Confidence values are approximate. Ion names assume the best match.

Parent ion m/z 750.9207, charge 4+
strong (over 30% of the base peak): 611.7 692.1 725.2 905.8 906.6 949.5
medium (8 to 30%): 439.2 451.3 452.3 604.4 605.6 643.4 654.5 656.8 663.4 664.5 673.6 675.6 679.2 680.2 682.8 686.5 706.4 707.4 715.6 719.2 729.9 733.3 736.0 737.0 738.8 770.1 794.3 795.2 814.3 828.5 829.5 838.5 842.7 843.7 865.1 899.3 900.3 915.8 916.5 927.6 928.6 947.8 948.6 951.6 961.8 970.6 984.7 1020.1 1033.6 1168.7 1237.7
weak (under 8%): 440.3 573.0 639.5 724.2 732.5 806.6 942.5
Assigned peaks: 905.8 is b5, 906.6 is b5+i, 692.1 is b12^3, 725.2 is b13^3, 715.6 is y6, 828.5 is y7, 927.6 is y8, 984.7 is y14^2, 928.6 is y8+i, 1033.6 is b6, 643.4 is b8^2, 675.6 is b3, 1168.7 is y10, 829.5 is y7+i, 573.0 is y12^3
Possible identities: {"[+304.2071]-QLEETQHDK[+304.2071]DQLVLNIEALR": "very high"}
Modifications: a TMTpro tag on the N-terminus and a TMTpro tag on K9
Precursor mass error: +0.0 ppm
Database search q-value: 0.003
From protein: Liprin-alpha-1 (PPFIA1, Q13136)
Species: Homo sapiens

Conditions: The sample is from Homo sapiens. Sample details: material: retina (macular punch inferior to fovea); mixed in multiplex: post-mortem interval 12 h and 18 h, 7 donors; fraction: high pH fraction 26% acetonitrile. Digest: trypsin. Instrument used: Orbitrap Eclipse. Fragmentation used: CID. Low-resolution MS/MS; allow 0.5 m/z on fragment masses.